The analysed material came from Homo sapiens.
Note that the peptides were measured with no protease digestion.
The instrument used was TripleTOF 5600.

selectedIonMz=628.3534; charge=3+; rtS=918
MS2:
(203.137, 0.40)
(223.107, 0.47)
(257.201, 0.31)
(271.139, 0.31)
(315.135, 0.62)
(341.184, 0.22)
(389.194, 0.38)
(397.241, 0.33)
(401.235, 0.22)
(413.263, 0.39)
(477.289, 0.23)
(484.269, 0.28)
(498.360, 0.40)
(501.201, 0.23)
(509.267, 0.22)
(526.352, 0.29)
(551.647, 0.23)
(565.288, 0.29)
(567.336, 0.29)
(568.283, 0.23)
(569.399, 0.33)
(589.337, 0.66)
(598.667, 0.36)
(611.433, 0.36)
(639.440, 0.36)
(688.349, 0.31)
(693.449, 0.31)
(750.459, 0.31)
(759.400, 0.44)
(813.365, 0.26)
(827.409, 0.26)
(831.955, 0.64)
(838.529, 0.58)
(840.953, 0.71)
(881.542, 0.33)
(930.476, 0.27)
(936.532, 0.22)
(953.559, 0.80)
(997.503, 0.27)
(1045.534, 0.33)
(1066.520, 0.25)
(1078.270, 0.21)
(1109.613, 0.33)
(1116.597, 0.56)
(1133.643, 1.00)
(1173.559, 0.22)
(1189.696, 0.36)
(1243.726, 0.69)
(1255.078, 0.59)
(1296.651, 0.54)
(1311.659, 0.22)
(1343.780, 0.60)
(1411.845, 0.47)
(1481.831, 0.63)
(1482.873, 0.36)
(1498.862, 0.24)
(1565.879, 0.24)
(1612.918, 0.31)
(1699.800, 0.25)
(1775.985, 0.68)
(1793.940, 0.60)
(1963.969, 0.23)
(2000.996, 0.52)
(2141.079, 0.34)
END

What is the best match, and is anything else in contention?
RQKLIAQDYKVSYSLA
Match confidence: near certain

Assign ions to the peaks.
- 203.137: y2
- 413.263: b3
- 477.289: b8²⁺
- 526.352: b4
- 611.433: a5
- 639.440: b5
- 693.449: b6-NH3
- 831.955: b14-H2O²⁺
- 838.529: b7
- 840.953: b14²⁺
- 930.476: y8
- 936.532: b8-NH3
- 953.559: b8
- 1045.534: y9
- 1116.597: b9
- 1173.559: y10
- 1343.780: b11
- 1775.985: b15-H2O

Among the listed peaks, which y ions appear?
y2, y8, y9 and y10.

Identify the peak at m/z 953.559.
The signal at m/z 953.559 is annotated b8: the first 8 residues (RQKLIAQD), charge 1+.

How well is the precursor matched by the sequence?
The theoretical value, m/z 628.3510, yields a relative error of +3.8 ppm.